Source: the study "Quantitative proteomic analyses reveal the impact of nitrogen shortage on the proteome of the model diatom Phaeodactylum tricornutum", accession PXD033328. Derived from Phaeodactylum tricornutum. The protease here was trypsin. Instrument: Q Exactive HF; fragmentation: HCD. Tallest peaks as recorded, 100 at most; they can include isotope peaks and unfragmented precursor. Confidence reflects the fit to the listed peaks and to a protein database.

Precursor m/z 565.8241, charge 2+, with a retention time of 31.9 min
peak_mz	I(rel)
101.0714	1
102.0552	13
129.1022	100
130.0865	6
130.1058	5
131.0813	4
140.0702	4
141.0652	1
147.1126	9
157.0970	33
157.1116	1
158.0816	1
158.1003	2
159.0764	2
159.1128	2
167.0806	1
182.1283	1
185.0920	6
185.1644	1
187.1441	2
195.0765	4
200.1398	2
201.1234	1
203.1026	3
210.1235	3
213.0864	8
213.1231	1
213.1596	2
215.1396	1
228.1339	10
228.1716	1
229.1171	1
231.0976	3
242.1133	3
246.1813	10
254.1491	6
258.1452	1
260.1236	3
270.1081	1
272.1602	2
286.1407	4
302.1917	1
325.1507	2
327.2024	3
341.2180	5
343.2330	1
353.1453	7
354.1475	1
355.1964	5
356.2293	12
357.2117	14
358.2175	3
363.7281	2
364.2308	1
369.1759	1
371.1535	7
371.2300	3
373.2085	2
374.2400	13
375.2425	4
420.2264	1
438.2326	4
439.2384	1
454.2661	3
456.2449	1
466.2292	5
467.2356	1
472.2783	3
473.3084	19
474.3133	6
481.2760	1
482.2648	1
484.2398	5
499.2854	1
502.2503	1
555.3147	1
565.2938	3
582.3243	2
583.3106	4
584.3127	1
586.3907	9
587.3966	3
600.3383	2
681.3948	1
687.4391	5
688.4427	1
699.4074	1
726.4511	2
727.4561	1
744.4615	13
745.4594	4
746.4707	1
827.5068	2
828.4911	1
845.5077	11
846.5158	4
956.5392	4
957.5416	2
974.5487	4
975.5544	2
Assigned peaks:
mz,ion
101.07,immonium Q
102.06,immonium E
129.10,a2
130.09,y1-NH3
130.11,a2 13C
131.08,int(TG-CO)
141.07,int(TG-H2O)
147.11,y1
157.10,b2
158.10,b2 13C
159.08,int(TG)
185.16,int(LV-CO)
187.14,int(TL-CO)
200.14,int(VQ-CO)
201.12,int(VE-CO)
203.10,int(ET-CO)
213.09,int(ET-H2O)
213.16,int(LV)
215.14,int(TL)
228.13,int(VQ)
228.17,y2-H2O
229.12,int(VE)
231.10,int(ET)
242.11,int(TGT-H2O)
246.18,y2
254.15,int(GTL-H2O)
258.15,a3
260.12,int(TGT)
272.16,int(GTL)
286.14,b3
327.20,int(VQV)
341.22,int(LVQ)
356.23,y3-H2O
357.21,y3-NH3
358.22,y3-NH3 13C
363.73,y7-H2O++
364.23,y7-H2O++ 13C
369.18,b4-H2O
371.23,int(GTLV)
373.21,int(TGTL)
374.24,y3
375.24,y3 13C
473.31,y4
474.31,y4 13C
586.39,y5
587.40,y5 13C
687.44,y6
688.44,y6 13C
726.45,y7-H2O
727.46,y7-H2O 13C
744.46,y7
745.46,y7 13C
845.51,y8
846.52,y8 13C
956.54,y9-H2O
957.54,y9-H2O 13C
974.55,y9
975.55,y9 13C
Peptide call: GVETGTLVQVK
Confidence in the match: 99%
PTMs: none | Molecular formula: C49H87N13O17 | Bond coverage: 9 of 10 | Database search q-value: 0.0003 | From protein: H15 domain-containing protein (PTTT1_LOCUS48566, A0A8J9X8E8) | Taxon: Phaeodactylum tricornutum | Order not shown by the fragments: G1-V2